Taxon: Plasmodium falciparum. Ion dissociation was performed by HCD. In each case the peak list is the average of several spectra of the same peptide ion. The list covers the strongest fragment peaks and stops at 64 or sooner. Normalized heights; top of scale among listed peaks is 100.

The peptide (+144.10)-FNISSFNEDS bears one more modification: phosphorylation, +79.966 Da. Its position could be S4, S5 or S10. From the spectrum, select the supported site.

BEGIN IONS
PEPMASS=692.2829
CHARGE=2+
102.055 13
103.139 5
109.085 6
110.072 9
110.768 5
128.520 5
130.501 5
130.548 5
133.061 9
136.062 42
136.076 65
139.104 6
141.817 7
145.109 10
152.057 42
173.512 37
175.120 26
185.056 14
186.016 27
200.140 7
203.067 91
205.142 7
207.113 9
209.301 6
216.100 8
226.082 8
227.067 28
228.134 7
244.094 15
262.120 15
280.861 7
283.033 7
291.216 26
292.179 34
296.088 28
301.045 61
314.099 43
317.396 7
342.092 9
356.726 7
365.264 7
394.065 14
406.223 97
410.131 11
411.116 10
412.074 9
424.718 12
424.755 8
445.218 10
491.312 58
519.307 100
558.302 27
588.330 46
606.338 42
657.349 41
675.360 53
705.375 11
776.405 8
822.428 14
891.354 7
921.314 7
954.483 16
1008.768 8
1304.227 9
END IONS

S10 fits y1 at 186.016, y2 at 301.045 and b7 at 954.483; the alternative, S5, fails to. y1 at 186.016, y2 at 301.045 and b4 at 606.338: consistent with S10, not with S4. The modification is on S10: (+144.10)-FNISSFNEDS(+79.97).

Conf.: 0.99
Peak identities: 519.307 is b3, 406.223 is b2, 203.067 is y2-H3PO4, 301.045 is y2, 491.312 is a3, 675.360 is b5-H2O, 588.330 is b4-H2O, 606.338 is b4, 292.179 is b1, 186.016 is y1, 954.483 is b7, 262.120 is int FN, 244.094 is int NE, 822.428 is b6-H2O, 102.055 is Imm-E, 145.109 is whole tag, 412.074 is y3-H2O, 226.082 is int NE-H2O, 216.100 is int NE-CO, 228.134 is int NI, 200.140 is int NI-CO, 283.033 is y2-H2O